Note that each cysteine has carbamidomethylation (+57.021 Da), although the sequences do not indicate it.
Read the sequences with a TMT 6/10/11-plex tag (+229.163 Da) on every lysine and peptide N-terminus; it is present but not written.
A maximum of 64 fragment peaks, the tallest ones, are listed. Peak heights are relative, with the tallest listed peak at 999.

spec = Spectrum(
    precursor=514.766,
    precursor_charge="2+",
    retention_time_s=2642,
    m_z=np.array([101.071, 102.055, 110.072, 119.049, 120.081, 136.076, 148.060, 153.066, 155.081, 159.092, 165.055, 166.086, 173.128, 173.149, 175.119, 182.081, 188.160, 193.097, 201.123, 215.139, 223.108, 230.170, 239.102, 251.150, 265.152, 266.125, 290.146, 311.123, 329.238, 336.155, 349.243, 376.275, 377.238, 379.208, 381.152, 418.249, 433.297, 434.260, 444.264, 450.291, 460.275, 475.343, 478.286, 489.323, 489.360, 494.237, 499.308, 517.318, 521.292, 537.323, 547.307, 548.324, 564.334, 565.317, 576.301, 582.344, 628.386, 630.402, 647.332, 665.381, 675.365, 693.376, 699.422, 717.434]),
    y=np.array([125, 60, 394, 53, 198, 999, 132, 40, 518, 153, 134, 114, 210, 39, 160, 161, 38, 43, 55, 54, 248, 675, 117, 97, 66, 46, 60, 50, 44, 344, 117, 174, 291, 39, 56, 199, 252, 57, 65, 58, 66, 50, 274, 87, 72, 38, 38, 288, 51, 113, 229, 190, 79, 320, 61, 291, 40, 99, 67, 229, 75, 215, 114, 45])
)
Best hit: FTSQPGY [firm, 99%]
Mods: only the fixed ones
Molecular formula: C45[13C]4H70N9[15N]O14
Theoretical neutral mass: 1027.5178 Da
Cleavages seen: 6 of 6
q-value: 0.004
Source protein: MAM domain-containing protein 2 (MAMDC2, Q7Z304)
Precursor neutral mass: 1027.517 Da
Termini: one end was not made by the enzyme
Residues whose order the peaks leave open: none
Peak labels: 182.081 [y1] | 239.102 [y2] | 336.155 [y3] | 377.238 [b1] | 478.286 [b2] | 565.317 [b3] | 693.376 [b4] | 460.275 [b2-H2O] | 547.307 [b3-H2O] | 675.365 [b4-H2O] | 349.243 [a1] | 450.291 [a2] | 537.323 [a3] | 665.381 [a4] | 101.071 [immonium Q] | 120.081 [immonium F] | 136.076 [immonium Y] | 230.170 [intact tag]

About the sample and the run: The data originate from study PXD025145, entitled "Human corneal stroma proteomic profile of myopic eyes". In terms of species, the sample is from Homo sapiens. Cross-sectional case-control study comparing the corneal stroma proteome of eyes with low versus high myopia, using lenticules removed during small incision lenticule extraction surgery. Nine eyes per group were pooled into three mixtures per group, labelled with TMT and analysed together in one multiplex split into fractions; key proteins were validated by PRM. Sample conditions: run type: fraction series; material: corneal stroma tissue (surgical lenticule); clinical group: myopia; tmt channels: low myopia (3 pools) and high myopia (3 pools); fraction: fraction 5. For digestion, trypsin was used. Recorded with HCD fragmentation (instrument: Q Exactive).